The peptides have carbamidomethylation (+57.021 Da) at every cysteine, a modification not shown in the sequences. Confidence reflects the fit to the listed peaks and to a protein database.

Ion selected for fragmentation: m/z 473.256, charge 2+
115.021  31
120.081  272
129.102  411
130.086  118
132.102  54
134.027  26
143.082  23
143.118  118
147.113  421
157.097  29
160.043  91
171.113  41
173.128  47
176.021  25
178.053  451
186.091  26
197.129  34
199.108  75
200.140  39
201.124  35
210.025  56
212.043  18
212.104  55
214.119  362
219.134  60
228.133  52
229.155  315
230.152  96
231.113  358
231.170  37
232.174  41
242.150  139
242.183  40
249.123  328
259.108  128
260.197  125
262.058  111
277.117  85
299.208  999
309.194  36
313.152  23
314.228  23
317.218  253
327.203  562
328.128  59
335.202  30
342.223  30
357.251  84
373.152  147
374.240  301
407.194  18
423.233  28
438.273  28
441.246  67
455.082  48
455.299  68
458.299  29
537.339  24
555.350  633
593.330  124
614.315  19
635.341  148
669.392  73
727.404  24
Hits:
1) EFNPTKPL	99%
Matched intensity: 33% | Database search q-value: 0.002 | Organism: Homo sapiens | Neutral mass: 944.497 Da | Termini: one end was not made by the enzyme | Order taken from the database: E1-F2
Fragment ions:
120.08 → imm(F)
132.10 → y(1)
229.16 → y(2)
249.12 → a(2)
259.11 → b(2)-H2O
277.12 → b(2)
309.19 → int PTK-H2O
313.15 → int NPT
327.20 → int PTK
335.20 → y(6)++
357.25 → y(3)
373.15 → b(3)-H2O
441.25 → int NPTK
458.30 → y(4)
537.34 → y(5)-H2O
555.35 → y(5)
669.39 → y(6)

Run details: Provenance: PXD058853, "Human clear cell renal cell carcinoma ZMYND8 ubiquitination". Source species: Homo sapiens. 293T cells expressing HA- or Flag-tagged ZMYND8, ubiquitin and SPOP; anti-HA/anti-Flag agarose pull-down, SDS elution, trypsin digestion; EASY-nLC 1200 reversed-phase nanoLC, Orbitrap Exploris 480, HCD MS/MS, data-dependent acquisition. The sample: strain: HEK293T; material: cell lysate immunoprecipitate; genotype: overexpression of tagged ZMYND8, ubiquitin and SPOP. Proteins were proteolysed with trypsin. The software merged each recognised isotope cluster into one peak at charge 1.